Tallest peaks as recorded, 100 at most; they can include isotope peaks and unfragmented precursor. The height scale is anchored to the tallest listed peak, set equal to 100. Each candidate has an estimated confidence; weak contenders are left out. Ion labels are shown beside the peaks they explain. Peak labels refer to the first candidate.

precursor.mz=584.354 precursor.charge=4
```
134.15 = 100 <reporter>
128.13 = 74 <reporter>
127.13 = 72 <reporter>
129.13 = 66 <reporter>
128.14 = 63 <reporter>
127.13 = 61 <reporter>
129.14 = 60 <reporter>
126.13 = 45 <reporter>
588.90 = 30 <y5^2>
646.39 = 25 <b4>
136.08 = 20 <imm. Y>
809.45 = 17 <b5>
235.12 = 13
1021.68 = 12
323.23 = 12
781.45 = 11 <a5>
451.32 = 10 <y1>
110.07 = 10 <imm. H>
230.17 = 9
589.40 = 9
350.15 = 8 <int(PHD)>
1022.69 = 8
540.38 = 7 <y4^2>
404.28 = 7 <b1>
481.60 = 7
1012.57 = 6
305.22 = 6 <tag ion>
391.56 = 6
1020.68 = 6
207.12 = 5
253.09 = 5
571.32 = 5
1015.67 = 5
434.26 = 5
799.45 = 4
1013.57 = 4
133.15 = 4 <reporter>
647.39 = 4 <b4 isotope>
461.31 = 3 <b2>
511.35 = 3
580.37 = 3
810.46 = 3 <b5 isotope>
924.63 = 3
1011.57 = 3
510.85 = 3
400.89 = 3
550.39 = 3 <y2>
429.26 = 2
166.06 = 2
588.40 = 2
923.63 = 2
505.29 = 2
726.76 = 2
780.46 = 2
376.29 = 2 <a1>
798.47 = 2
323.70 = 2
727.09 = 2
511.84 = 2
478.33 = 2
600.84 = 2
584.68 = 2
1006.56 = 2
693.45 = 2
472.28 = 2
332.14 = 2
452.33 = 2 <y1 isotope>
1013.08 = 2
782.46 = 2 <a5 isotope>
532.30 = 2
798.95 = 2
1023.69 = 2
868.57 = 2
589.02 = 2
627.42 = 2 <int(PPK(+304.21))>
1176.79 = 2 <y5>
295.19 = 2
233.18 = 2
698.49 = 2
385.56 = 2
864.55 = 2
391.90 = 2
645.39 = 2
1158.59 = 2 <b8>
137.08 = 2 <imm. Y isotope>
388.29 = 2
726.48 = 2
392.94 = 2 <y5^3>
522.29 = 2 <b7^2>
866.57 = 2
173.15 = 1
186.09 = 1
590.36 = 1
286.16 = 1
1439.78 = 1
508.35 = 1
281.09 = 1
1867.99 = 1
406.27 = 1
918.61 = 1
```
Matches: {"(+304.21)-VGQGYPHDPPK(+304.21)VK(+304.21)": "99%"}
Modified residues: a TMTpro tag on the N-terminus, a TMTpro tag on K11 and a TMTpro tag on K13
Theoretical neutral mass: 2333.3677 Da
Protein match: NEDD8-conjugating enzyme Ubc12 (Ube2m, P61082)
Protein positions: 82-94

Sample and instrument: Origin (species): Mus musculus. The sample: material: medial prefrontal cortex. Protease used: trypsin. For these measurements the instrument was Orbitrap Fusion Lumos.